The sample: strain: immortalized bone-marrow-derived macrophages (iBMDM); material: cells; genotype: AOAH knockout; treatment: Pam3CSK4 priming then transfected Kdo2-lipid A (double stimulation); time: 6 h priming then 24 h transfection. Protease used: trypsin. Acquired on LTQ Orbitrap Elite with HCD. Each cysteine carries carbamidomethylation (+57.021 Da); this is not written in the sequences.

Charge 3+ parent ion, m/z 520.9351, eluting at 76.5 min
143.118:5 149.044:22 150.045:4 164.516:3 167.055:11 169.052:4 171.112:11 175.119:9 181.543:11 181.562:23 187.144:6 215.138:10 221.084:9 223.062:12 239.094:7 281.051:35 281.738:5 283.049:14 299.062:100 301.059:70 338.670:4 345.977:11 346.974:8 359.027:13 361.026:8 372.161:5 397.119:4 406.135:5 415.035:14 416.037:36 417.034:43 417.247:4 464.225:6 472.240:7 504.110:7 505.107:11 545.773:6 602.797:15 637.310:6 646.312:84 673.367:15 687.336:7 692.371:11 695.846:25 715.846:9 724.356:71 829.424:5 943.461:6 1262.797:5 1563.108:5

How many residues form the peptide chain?
The peptide has 13 residues.

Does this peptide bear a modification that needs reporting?
The answer is no.

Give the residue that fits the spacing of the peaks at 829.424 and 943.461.
The distance between the peaks is 114.037, which fits the residue mass of asparagine (N), 114.043.

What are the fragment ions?
175.119 [y1] | 417.247 [y3] | 692.371 [y5] | 829.424 [y6] | 943.461 [y7] | 472.240 [y7^2+] | 545.773 [y8^2+] | 602.797 [y9^2+] | 646.312 [y10^2+] | 695.846 [y11^2+] | 724.356 [y12^2+] | 171.112 [b2] | 637.310 [y10-H2O^2+] | 687.336 [y11-NH3^2+] | 715.846 [y12-NH3^2+] | 143.118 [a2]

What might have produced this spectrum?
* LGVSNFNHFQIER 99%